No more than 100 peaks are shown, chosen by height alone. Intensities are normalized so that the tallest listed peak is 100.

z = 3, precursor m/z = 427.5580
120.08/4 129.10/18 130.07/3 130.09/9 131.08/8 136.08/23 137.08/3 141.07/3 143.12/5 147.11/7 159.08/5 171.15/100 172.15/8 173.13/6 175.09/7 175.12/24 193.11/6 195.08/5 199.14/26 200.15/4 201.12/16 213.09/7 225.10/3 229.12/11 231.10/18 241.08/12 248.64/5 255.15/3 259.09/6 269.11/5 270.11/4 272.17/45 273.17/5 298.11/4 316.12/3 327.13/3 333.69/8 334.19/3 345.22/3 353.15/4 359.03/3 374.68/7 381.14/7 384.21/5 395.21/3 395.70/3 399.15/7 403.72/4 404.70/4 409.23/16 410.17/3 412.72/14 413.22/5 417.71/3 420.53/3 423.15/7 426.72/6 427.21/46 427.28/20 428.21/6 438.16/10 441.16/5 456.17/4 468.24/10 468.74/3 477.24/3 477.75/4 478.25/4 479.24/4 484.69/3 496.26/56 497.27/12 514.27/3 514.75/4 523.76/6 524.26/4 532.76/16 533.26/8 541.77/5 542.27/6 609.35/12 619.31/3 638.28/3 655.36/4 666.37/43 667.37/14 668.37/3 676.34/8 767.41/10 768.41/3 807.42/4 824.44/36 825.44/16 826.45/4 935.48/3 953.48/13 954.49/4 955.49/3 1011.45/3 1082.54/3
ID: VVEEGTGISHPR
Estimated confidence: 99%
Close rivals: n/a
Mass error: +0.1 ppm
Bond coverage: 10 of 11
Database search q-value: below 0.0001
From protein: Alpha-2-macroglobulin (LOC127362163, A0A8P4KEH9)
Residues: 334-345
Neutral mass: 1279.652 Da
Peak identities:
175.12	y1+ +R
272.17	y2+ +P
409.23	y3+ +H
496.26	y4+ +S
248.64	y4++
609.35	y5+ +I
666.37	y6+ +G
333.69	y6++
767.41	y7+ +T
384.21	y7++
824.44	y8+ +G
412.72	y8++
953.48	y9+ +E
477.24	y9++
541.77	y10++ +E
199.14	b2+ +VV
255.15	y2-NH3+
478.25	y4-H2O+
479.24	y4-NH3+
403.72	y8-H2O++
468.24	y9-H2O++
532.76	y10-H2O++
171.15	a2+
131.08	int. GT-CO
141.07	int. GT-H2O
159.08	int. GT
173.13	int. IS-CO
201.12	int. IS
225.10	int. SH
229.12	int. VE
231.10	int. EE-CO
241.08	int. EE-H2O
259.09	int. EE
172.15	a2+ isotope
200.15	b2+ isotope
273.17	y2+ isotope
334.19	y6++ isotope
413.22	y8++ isotope
468.74	y9-H2O++ isotope
497.27	y4+ isotope
533.26	y10-H2O++ isotope
542.27	y10++ isotope
667.37	y6+ isotope
668.37	y6+ 2nd isotope
768.41	y7+ isotope
825.44	y8+ isotope
826.45	y8+ 2nd isotope

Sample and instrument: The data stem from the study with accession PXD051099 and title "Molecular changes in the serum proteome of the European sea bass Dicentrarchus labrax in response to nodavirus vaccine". The sample was prepared from Dicentrarchus labrax. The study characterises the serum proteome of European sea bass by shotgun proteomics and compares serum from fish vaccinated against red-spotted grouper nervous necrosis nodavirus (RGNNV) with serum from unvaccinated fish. Conditions of this sample: material: blood serum. The enzyme used for digestion was trypsin. Spectra from Orbitrap Exploris 480.